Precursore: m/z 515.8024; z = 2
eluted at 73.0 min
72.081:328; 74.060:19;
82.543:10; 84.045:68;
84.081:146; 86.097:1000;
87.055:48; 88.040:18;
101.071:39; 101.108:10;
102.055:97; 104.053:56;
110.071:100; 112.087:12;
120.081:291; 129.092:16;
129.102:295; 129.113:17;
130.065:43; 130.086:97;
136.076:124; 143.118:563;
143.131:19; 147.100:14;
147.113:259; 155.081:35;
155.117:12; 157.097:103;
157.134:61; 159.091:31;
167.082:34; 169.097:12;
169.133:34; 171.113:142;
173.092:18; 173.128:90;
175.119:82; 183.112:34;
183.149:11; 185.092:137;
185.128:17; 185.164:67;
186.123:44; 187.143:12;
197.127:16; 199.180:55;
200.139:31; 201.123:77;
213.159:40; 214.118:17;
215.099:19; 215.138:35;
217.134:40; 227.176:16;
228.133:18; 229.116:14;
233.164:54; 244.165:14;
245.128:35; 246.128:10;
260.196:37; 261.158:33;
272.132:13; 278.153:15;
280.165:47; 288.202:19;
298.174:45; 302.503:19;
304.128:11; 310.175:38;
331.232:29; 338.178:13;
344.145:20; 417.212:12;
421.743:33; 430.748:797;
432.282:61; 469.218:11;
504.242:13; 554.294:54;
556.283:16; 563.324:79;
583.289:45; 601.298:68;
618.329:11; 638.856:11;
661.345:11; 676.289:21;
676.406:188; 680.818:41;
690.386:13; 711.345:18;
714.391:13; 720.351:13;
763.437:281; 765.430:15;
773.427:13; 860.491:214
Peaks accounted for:
- y1 +K, 147.11
- y2 +L, 260.20
- y3 +A, 331.23
- y4 +T, 432.28
- y5 +M, 563.32
- y6 +L, 676.41
- y7 +S, 763.44
- y8 +P, 860.49
- y8²⁺, 430.75
- b2 +GL, 171.11
- y1-H2O, 129.10
- y1-NH3, 130.09
- y8-H2O²⁺, 421.74
- a2, 143.12
- internal TA-H2O, 155.08
- internal PS-CO, 157.10
- internal AL-CO, 157.13
- internal PS-H2O, 167.08
- internal TA, 173.09
- internal SL-CO, 173.13
- internal SL-H2O, 183.11
- internal PS, 185.09
- internal AL, 185.13
- internal SL, 201.12
- internal LPS-H2O, 280.17
- internal LPS, 298.17
- internal PSLMTA, 601.30
- imm T, 74.06
- imm K-NH3, 84.08
- imm L/I, 86.10
- imm K, 101.11
- imm M, 104.05
ID: GLPSLMTALK - 99%
PTMs: none; Molecular formula: C46H83N11O13S; Matched intensity: 67%; Bonds covered: 8 of 9; Protein's organism: Nasonia vitripennis

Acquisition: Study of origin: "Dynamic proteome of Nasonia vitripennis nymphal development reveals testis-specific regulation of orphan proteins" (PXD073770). The sample analysed here came from Nasonia vitripennis. Digested with trypsin. Measured on Q Exactive HF.